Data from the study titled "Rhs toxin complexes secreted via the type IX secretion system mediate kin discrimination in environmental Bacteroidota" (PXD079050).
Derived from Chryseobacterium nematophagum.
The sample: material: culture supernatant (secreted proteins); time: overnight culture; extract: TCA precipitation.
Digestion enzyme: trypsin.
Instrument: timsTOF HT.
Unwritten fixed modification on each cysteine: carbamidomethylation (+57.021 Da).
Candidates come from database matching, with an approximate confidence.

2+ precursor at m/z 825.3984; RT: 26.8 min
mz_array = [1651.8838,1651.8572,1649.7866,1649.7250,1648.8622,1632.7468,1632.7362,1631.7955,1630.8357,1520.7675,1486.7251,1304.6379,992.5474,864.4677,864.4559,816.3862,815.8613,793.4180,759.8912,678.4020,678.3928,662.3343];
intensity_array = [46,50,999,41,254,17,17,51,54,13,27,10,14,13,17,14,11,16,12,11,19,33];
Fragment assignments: 678.3928 -> y5+ | 793.4180 -> y6+ +D | 864.4559 -> y7+ +A | 992.5474 -> y8+ +K | 662.3343 -> y11++ +SDE | 1486.7251 -> y12+ +Y | 816.3862 -> precursor-H2O++ | 1649.7866 -> precursor+
Candidate: YYSDEKADLFKDR (high)
Modified residues: none; Elemental formula: C74H108N18O25; Precursor error: +5.4 ppm; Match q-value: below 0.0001; Neutral mass: 1648.782 Da